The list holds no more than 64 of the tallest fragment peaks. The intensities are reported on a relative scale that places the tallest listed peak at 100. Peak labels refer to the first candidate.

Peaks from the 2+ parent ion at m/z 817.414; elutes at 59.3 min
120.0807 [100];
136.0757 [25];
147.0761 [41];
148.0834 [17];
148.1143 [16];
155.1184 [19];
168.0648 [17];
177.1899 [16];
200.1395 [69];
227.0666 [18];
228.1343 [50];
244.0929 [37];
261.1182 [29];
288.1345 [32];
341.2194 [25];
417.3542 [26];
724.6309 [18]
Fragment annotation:
ion	m/z
y1 +Q	147.0761
y2 +N	261.1182
b2 +NL	228.1343
b3 +I	341.2194
y2-NH3	244.0929
a2	200.1395
F immonium	120.0807
Potential peptides:
- NLIGGGSGTEGLGLFNQ	75%
Neutral mass: 1632.813 Da

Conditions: Trypsin shaving of 1e9 conidia for 5 min at 37 C, filtered, acidified, dried; nanoLC (C18, 90 min gradient) on Q Exactive HF, Top15 DDA, positive mode. Recorded for this sample: material: conidial surface peptides (trypsin shaving); medium: potato dextrose agar. For digestion, trypsin was used. MS/MS acquired on Q Exactive HF.